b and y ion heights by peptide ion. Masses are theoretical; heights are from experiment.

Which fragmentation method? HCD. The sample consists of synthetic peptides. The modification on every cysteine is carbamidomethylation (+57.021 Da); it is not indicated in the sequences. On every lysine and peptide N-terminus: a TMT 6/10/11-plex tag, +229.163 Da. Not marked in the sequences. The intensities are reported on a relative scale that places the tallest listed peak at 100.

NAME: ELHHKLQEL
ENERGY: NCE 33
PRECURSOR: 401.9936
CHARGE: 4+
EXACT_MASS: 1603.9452
ProductMz,Int.,assignment
132.102,17,y(1)
249.476,4,b(4)^3+
305.182,4,b(3)^2+
368.562,100,b(5)^3+
373.711,29,b(4)^2+
406.257,48,b(6)^3+
448.943,54,b(7)^3+
472.297,18,b(2)
491.957,18,b(8)^3+
552.340,7,b(5)^2+
608.882,3,b(6)^2+
609.356,43,b(3)

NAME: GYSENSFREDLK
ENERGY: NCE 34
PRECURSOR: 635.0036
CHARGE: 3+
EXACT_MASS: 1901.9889
ProductMz,Int.,assignment
287.192,12,b(1)
376.276,43,y(1)
445.269,5,y(5)^2+
450.255,13,b(2)
489.360,88,y(2)
518.803,7,y(6)^2+
537.287,10,b(3)
562.319,11,y(7)^2+
585.791,17,b(8)^2+
604.387,29,y(3)
619.341,51,y(8)^2+
650.312,6,b(9)^2+
666.330,38,b(4)
707.825,100,b(10)^2+
727.378,9,y(10)^2+
733.429,32,y(4)
764.367,6,b(11)^2+
780.373,18,b(5)
808.910,8,y(11)^2+
867.405,21,b(6)
1014.473,5,b(7)

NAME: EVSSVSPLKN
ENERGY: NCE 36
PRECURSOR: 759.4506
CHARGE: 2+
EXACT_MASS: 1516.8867
ProductMz,Int.,assignment
359.213,100,b(1)
458.281,48,b(2)
490.319,28,y(2)
545.313,34,b(3)
603.403,5,y(3)
632.345,59,b(4)
693.424,72,b(9)^2+
700.456,75,y(4)
731.414,52,b(5)
787.488,53,y(5)
818.446,71,b(6)
886.556,10,y(6)
915.498,3,b(7)
973.588,14,y(7)
1028.583,14,b(8)
1060.620,25,y(8)
1159.688,17,y(9)

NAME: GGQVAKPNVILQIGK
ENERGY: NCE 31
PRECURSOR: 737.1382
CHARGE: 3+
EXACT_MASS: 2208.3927
ProductMz,Int.,assignment
376.276,20,y(1)
433.297,40,y(2)
500.321,80,b(6)^2+
546.381,40,y(3)
605.869,40,b(8)^2+
655.403,60,b(9)^2+
674.440,40,y(4)
711.945,100,b(10)^2+
768.487,60,b(11)^2+
787.524,40,y(5)
832.517,60,b(12)^2+
889.059,20,b(13)^2+
900.608,20,y(6)
1210.772,20,y(9)

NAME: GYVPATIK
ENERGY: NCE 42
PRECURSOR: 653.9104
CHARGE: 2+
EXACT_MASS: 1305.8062
ProductMz,Int.,assignment
287.192,36,b(1)
376.276,51,y(1)
450.255,100,b(2)
489.360,17,y(2)
549.323,49,b(3)
590.407,15,y(3)
661.445,9,y(4)
717.413,7,b(5)
758.497,55,y(5)
818.461,7,b(6)
857.566,6,y(6)
931.545,2,b(7)

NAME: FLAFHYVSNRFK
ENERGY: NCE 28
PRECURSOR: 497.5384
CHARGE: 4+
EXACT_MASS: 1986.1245
ProductMz,Int.,assignment
376.276,8,y(1)
377.239,2,b(1)
397.248,1,y(4)^2+
423.247,35,b(5)^2+
427.242,46,y(8)^3+
440.764,14,y(5)^2+
476.265,5,y(9)^3+
488.936,5,b(10)^3+
490.298,57,y(6)^2+
499.944,1,y(10)^3+
504.779,10,b(6)^2+
523.344,4,y(2)
537.638,1,y(11)^3+
537.959,2,b(11)^3+
554.313,3,b(7)^2+
561.360,23,b(3)
571.830,100,y(7)^2+
597.829,1,b(8)^2+
640.359,17,y(8)^2+
708.428,29,b(4)
713.893,2,y(9)^2+

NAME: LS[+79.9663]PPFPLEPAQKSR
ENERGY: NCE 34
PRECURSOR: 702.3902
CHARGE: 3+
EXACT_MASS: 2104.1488
ProductMz,Int.,assignment
175.119,11,y(1)
262.151,1,y(2)
343.254,16,b(1)
374.237,2,y(4)^2+
458.282,60,y(6)^2+
510.253,19,b(2)
522.804,5,y(7)^2+
607.305,2,b(3)
627.872,26,y(9)^2+
701.406,7,y(10)^2+
747.467,2,y(4)
749.933,14,y(11)^2+
798.459,100,y(12)^2+
818.505,1,y(5)
851.427,9,b(5)
915.557,20,y(6)
1044.600,5,y(7)
1190.606,1,b(8)
1254.737,10,y(9)
1401.805,1,y(10)
1498.858,2,y(11)

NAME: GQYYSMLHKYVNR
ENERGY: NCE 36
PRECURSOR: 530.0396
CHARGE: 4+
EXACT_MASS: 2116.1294
ProductMz,Int.,assignment
175.119,31,y(1)
287.192,7,b(1)
289.162,4,y(2)
349.208,15,y(6)^3+
386.903,5,y(7)^3+
388.230,6,y(3)
415.250,61,b(2)
454.779,38,y(5)^2+
459.594,7,y(9)^3+
513.948,3,y(10)^3+
522.955,6,b(9)^3+
523.309,100,y(6)^2+
551.294,20,y(4)
568.303,2,y(11)^3+
577.309,5,b(10)^3+
578.314,83,b(3)
579.851,51,y(7)^2+
605.300,3,b(8)^2+
610.332,2,b(11)^3+
645.371,39,y(8)^2+
688.887,83,y(9)^2+
741.377,17,b(4)
770.419,15,y(10)^2+
828.409,24,b(5)
959.449,13,b(6)
1072.533,6,b(7)

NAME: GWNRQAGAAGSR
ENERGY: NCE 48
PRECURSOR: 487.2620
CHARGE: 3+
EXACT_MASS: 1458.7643
ProductMz,Int.,assignment
175.119,100,y(1)
262.151,10,y(2)
287.192,54,b(1)
319.172,19,y(3)
372.211,20,b(4)^2+
390.210,26,y(4)
461.247,21,y(5)
473.271,34,b(2)
500.270,30,b(7)^2+
518.268,48,y(6)
535.788,17,b(8)^2+
587.314,34,b(3)
589.305,50,y(7)
717.364,25,y(8)
743.415,7,b(4)

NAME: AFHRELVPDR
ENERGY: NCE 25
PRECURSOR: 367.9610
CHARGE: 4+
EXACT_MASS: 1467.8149
ProductMz,Int.,assignment
175.119,28,y(1)
194.103,25,y(3)^2+
247.817,1,b(4)^3+
290.146,12,y(2)
290.831,25,b(5)^3+
293.171,1,b(3)^2+
301.207,3,b(1)
328.526,25,b(6)^3+
361.548,3,b(7)^3+
371.222,5,b(4)^2+
387.199,100,y(3)
435.743,56,b(5)^2+
442.751,2,y(7)^2+
448.276,3,b(2)
486.267,2,y(4)
492.285,99,b(6)^2+
511.281,2,y(8)^2+
541.819,15,b(7)^2+

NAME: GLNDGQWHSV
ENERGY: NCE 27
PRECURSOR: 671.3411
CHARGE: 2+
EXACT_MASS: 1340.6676
ProductMz,Int.,assignment
205.118,2,y(2)
342.177,35,y(3)
400.276,2,b(2)
514.319,2,b(3)
528.257,9,y(4)
569.286,100,b(8)^2+
612.802,78,b(9)^2+
629.346,25,b(4)
686.367,3,b(5)
713.337,13,y(6)
814.426,32,b(6)
1000.505,46,b(7)

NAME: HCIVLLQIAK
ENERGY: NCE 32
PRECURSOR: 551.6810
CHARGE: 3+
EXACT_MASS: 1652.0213
ProductMz,Int.,assignment
224.160,3,y(2)^2+
264.134,8,b(2)^2+
280.702,2,y(3)^2+
320.676,38,b(3)^2+
367.229,5,b(1)
370.210,81,b(4)^2+
376.276,42,y(1)
401.273,1,y(5)^2+
426.752,53,b(5)^2+
447.313,100,y(2)
483.294,11,b(6)^2+
527.260,13,b(2)
547.323,8,b(7)^2+
560.397,57,y(3)
603.865,2,b(8)^2+
640.344,20,b(3)
688.456,33,y(4)
739.412,44,b(4)
801.540,12,y(5)
852.496,43,b(5)
914.624,4,y(6)
965.580,18,b(6)
1093.639,8,b(7)

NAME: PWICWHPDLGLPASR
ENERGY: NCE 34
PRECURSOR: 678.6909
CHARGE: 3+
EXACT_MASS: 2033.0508
ProductMz,Int.,assignment
175.119,17,y(1)
215.624,1,y(4)^2+
262.151,2,y(2)
430.241,25,y(4)
463.259,27,y(9)^2+
513.302,13,b(2)
531.788,9,y(10)^2+
543.325,5,y(5)
555.281,31,b(6)^2+
600.346,29,y(6)
626.386,37,b(3)
661.321,21,b(8)^2+
704.843,2,y(12)^2+
713.430,49,y(7)
717.863,4,b(9)^2+
746.374,8,b(10)^2+
786.417,47,b(4)
802.916,8,b(11)^2+
828.457,15,y(8)
925.510,100,y(9)
972.496,34,b(5)
1062.569,5,y(10)
1109.555,11,b(6)